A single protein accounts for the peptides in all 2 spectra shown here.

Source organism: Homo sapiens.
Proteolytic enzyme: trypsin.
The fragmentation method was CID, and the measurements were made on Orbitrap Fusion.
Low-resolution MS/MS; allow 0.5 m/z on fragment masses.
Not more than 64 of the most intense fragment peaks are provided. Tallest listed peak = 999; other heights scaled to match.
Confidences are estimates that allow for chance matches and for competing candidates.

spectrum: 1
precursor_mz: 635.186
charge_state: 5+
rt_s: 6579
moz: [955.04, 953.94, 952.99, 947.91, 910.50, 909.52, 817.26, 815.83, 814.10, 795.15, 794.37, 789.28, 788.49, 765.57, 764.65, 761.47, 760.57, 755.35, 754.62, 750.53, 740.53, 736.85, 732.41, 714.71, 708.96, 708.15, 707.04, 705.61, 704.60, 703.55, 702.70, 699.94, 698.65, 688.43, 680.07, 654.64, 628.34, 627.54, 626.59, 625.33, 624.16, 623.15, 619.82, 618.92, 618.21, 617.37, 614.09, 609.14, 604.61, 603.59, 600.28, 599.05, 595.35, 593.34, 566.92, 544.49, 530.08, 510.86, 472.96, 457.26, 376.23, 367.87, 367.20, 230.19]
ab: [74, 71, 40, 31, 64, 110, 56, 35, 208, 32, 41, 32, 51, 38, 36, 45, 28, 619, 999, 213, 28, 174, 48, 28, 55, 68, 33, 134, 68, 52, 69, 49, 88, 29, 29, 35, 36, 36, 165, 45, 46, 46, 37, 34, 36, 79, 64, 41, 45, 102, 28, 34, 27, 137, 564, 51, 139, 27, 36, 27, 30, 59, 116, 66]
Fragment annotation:
  376.23 y(1)
  367.20 y(2)++
  530.08 y(5)++
  593.34 y(9)+++
  755.35 y(11)+++
  457.26 b(2)
  794.37 b(5)
  909.52 b(6)
  698.65 b(8)++
  705.61 b(12)+++
  910.50 b(6) 13C
Leading candidate: [+229.1629]-NISYSDK[+229.1629]EFTIK[+229.1629]PLDK[+229.1629]K[+229.1629]
Confidence: very strong, 99%

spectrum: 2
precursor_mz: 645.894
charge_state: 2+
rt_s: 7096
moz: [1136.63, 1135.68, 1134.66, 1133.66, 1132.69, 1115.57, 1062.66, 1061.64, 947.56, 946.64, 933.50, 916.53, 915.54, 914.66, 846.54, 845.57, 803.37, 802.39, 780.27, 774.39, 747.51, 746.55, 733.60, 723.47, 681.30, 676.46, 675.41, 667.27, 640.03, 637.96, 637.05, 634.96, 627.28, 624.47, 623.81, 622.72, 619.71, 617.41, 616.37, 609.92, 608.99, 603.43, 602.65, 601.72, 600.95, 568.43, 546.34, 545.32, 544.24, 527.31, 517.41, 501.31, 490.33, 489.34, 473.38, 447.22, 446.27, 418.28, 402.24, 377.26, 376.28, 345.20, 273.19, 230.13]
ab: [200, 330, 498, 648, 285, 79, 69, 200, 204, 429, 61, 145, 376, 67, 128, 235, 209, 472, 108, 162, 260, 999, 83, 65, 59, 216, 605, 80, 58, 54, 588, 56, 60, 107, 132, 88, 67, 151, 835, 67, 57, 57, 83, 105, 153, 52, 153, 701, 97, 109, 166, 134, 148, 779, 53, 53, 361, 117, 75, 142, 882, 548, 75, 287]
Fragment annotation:
  376.28 y(1)
  489.34 y(2)
  675.41 y(3)
  746.55 y(4)
  845.57 y(5)
  946.64 y(6)
  345.20 b(1)
  446.27 b(2)
  545.32 b(3)
  616.37 b(4)
  802.39 b(5)
  915.54 b(6)
  527.31 b(3)-H2O
  418.28 a(2)
  517.41 a(3)
  637.05 prec-H2O++
  377.26 y(1) 13C
  447.22 b(2) 13C
  490.33 y(2) 13C
  546.34 b(3) 13C
  617.41 b(4) 13C
  676.46 y(3) 13C
  747.51 y(4) 13C
  803.37 b(5) 13C
  846.54 y(5) 13C
  916.53 b(6) 13C
  947.56 y(6) 13C
Leading candidate: [+229.1629]-DTVAWLK[+229.1629]
Confidence: very strong, 99%

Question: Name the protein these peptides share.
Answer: Merlin (NF2, P35240).

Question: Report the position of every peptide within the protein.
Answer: DTVAWLK (70-76), NISYSDKEFTIKPLDKK (263-279).

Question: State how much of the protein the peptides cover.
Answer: The covered part amounts to 24 of 595 residues (4%).